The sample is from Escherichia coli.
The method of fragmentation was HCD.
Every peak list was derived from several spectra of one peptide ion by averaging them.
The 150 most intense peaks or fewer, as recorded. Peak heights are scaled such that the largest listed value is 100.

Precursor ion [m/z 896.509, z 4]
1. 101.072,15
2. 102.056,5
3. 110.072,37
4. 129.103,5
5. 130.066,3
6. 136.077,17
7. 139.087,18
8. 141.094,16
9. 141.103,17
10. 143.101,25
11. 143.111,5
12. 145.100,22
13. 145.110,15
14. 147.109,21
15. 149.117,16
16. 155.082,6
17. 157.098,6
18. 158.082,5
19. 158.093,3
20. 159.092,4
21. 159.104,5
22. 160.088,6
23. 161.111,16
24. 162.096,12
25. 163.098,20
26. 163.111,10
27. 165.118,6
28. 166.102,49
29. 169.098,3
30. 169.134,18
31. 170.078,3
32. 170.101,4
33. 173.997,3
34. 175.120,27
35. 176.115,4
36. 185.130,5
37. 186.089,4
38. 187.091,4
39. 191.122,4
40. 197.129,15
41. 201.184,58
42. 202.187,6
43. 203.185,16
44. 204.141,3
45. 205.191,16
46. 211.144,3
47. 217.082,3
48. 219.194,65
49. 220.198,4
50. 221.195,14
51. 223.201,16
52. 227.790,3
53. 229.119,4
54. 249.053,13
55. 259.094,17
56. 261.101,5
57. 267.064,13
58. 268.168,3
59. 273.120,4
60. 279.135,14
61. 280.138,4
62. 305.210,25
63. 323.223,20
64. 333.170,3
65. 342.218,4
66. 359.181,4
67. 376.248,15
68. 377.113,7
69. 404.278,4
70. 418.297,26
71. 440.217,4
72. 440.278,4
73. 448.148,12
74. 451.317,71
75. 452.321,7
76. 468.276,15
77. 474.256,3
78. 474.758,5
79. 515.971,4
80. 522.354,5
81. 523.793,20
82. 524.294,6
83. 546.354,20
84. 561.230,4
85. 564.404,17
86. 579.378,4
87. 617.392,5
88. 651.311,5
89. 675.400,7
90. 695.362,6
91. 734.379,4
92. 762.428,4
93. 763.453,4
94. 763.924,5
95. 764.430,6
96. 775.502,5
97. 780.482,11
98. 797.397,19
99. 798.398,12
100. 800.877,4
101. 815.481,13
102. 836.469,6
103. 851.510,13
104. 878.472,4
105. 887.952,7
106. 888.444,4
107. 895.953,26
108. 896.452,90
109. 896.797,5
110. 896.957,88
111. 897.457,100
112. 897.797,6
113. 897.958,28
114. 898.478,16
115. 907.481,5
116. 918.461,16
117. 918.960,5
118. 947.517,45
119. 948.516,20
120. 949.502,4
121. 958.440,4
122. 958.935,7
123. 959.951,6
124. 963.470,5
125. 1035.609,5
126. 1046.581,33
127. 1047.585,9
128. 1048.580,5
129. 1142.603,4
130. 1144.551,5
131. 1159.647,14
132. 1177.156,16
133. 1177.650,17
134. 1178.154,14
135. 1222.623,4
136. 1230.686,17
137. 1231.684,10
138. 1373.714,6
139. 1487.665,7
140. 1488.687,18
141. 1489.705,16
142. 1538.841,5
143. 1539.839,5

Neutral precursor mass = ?
Subtract 1.00728 from the m/z and multiply the result by 4: 3582.007 Da.

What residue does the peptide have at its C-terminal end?
Lysine [K].

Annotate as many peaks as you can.
y(1) = 451.317; y(2) = 564.404; y(4) = 780.482; y(5) = 851.510; y(7) = 1035.609; y(11) = 1538.841; y(16)(2+) = 1177.156; b(1) = 418.297; b(2) = 546.354; b(3) = 675.400; b(4) = 762.428; b(6) = 947.517; b(7) = 1046.581; b(8) = 1159.647; b(9) = 1230.686; y(4)-17 = 763.453; b(8)-17 = 1142.603; int. APV = 268.168; int. SGQ = 273.120; int. PVEGK(itraq8) = 815.481; imm(Q) = 101.072; imm(E) = 102.056; imm(Y) = 136.077; tag ion = 305.210; y(1) isotope = 452.321; b(6) isotope = 948.516; b(7) isotope = 1047.585; b(7) 2nd isotope = 1048.580; y(16)(2+) isotope = 1177.650; y(16)(2+) 2nd isotope = 1178.154; b(9) isotope = 1231.684; y(11) isotope = 1539.839

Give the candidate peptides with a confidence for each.
1) (itraq8)-LQESGQVLAPVEGK(itraq8)PDYQALADTLK(itraq8) | confident, 99%

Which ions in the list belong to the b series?
b1, b2, b3, b4, b6, b7, b8 and b9.

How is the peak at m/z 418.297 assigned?
It is b(1) at m/z 418.297: the first residue (L), charge 1+.

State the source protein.
UPF0208 membrane protein YfbV (yfbV, P0A8D9), residues 113 to 137.

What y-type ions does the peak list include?
y1, y2, y4, y5, y7, y11 and y16.